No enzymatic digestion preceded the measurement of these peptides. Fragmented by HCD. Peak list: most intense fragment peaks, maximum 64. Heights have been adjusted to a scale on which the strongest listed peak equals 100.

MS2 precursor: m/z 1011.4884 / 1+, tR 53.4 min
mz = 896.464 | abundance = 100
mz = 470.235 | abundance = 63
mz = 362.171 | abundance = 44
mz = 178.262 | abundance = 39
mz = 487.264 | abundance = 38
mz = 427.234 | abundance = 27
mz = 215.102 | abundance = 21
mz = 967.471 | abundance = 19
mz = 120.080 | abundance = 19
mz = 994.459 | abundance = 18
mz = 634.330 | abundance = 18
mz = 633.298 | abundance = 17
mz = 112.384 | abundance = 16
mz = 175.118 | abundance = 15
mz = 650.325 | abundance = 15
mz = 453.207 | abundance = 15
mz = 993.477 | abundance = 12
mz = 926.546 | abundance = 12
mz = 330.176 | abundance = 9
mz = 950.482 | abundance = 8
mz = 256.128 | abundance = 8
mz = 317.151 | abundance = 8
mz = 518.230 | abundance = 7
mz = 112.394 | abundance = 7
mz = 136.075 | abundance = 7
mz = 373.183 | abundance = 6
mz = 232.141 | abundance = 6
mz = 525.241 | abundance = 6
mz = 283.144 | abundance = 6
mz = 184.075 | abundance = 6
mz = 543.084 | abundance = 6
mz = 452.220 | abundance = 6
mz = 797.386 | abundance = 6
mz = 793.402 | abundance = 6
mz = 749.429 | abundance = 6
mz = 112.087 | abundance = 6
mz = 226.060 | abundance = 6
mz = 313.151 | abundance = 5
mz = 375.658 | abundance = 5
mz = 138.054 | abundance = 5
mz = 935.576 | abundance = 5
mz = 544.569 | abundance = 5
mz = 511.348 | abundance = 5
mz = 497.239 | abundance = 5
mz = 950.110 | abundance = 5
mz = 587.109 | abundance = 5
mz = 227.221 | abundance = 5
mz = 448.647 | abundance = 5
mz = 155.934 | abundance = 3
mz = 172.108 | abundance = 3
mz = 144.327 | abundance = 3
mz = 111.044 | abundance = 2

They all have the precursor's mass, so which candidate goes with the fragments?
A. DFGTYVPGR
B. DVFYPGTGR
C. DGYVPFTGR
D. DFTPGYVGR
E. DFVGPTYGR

B fits best. b and y ions with a match: 3 for A, 9 for B, 3 for C, 4 for D and 5 for E.

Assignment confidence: 99%
Peak identities: 896.46 = y8, 470.24 = y5-NH3, 362.17 = b3, 487.26 = y5, 215.10 = b2, 120.08 = immonium F, 994.46 = prec-NH3, 633.30 = y6-NH3, 175.12 = y1, 650.33 = y6, 993.48 = prec-H2O, 256.13 = internal PGT, 136.08 = immonium Y, 373.18 = y4-NH3, 232.14 = y2, 525.24 = b4, 797.39 = y7, 112.09 = immonium R-NH3, 313.15 = internal PGTG, 497.24 = a4